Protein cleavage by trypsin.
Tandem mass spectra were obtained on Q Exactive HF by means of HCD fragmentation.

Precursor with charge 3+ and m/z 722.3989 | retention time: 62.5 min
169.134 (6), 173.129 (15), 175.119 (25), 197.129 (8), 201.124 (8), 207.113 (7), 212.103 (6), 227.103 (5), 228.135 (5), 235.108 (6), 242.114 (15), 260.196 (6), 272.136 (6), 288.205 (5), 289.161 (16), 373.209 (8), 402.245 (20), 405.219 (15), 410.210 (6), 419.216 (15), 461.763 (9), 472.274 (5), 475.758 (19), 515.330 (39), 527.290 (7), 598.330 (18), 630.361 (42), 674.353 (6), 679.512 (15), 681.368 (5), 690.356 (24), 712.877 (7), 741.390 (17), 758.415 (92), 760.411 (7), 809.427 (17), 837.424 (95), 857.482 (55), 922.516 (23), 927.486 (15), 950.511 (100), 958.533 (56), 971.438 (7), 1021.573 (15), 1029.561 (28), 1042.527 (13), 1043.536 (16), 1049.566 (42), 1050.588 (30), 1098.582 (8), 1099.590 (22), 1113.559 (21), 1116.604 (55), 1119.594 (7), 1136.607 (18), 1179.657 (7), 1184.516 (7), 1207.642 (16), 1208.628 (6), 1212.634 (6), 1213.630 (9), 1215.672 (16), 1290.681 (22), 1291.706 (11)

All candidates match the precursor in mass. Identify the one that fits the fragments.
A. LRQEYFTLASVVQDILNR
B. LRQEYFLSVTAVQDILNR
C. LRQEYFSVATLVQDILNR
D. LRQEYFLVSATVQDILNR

Answer: D
Per candidate, the matched b and y ions number 11 for A, 16 for B, 11 for C and 20 for D.

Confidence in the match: high
Peak labels: 175.119: y1, 289.161: y2, 402.245: y3, 515.330: y4, 630.361: y5, 758.415: y6, 857.482: y7, 958.533: y8, 1029.561: y9, 1116.604: y10, 1215.672: y11, 527.290: b4, 690.356: b5, 837.424: b6, 419.216: b6++, 950.511: b7, 475.758: b7++, 1049.566: b8, 1136.607: b9, 1207.642: b10, 272.136: y2-NH3, 741.390: y6-NH3, 1098.582: y10-H2O, 410.210: b6-H2O++, 1119.594: b9-NH3, 1290.681: b11-H2O, 809.427: a6, 922.516: a7, 1179.657: a10, 173.129: internal TV-CO, 201.124: internal TV, 228.135: internal VQ